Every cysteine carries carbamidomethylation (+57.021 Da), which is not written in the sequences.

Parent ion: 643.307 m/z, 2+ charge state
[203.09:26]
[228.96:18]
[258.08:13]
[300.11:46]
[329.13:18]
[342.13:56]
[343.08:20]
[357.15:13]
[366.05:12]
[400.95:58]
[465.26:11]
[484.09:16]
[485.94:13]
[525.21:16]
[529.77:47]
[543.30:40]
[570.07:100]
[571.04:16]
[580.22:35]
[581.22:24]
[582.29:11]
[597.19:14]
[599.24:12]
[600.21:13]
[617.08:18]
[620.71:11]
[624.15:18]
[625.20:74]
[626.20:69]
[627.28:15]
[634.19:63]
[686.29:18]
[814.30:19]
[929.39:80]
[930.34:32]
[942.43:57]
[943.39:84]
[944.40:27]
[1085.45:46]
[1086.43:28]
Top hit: SLGVDQNDYFK
Certainty: 99%
PTMs: none
Calculated mass: 1284.5986 Da
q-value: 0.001
Organism: Grouper iridovirus
Fragment assignments:
[203.09:26] [unknown]
[228.96:18] [unknown]
[258.08:13] [b3]
[300.11:46] [unknown]
[329.13:18] [a4]
[342.13:56] [unknown]
[343.08:20] [unknown]
[357.15:13] [b4]
[366.05:12] [unknown]
[400.95:58] [unknown]
[465.26:11] [y7++]
[484.09:16] [unknown]
[485.94:13] [unknown]
[525.21:16] [unknown]
[529.77:47] [unknown]
[543.30:40] [y9++]
[570.07:100] [unknown]
[571.04:16] [unknown]
[580.22:35] [unknown]
[581.22:24] [unknown]
[582.29:11] [unknown]
[597.19:14] [unknown]
[599.24:12] [unknown]
[600.21:13] [b6]
[617.08:18] [unknown]
[620.71:11] [unknown]
[624.15:18] [unknown]
[625.20:74] [unknown]
[626.20:69] [unknown]
[627.28:15] [unknown]
[634.19:63] [parent-H2O++]
[686.29:18] [y5]
[814.30:19] [y6]
[929.39:80] [y7]
[930.34:32] [y7 iso1]
[942.43:57] [unknown]
[943.39:84] [unknown]
[944.40:27] [unknown]
[1085.45:46] [y9]
[1086.43:28] [y9 iso1]

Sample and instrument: The sample is from Grouper iridovirus. Grouper kidney cells infected with GIV (MOI 0.1, 24 h); supernatant filtered through 0.1 µm, concentrated on 3 kDa centrifugal filters, trypsin digested; label-free LC-MS/MS on LTQ Orbitrap Velos. Conditions of this sample: strain: grouper kidney (GK) cell line; material: culture supernatant (secretome); treatment: Grouper iridovirus infection; dose: MOI 0.1; time: 24 hours post infection; extract: 0.1 µm filtered, 3 kDa concentrated supernatant proteins. Peptides were generated by digestion with trypsin. Mass spectrometer: LTQ Orbitrap Velos. Fragmentation method: CID. The fragment scans are low resolution (about ±0.5 m/z).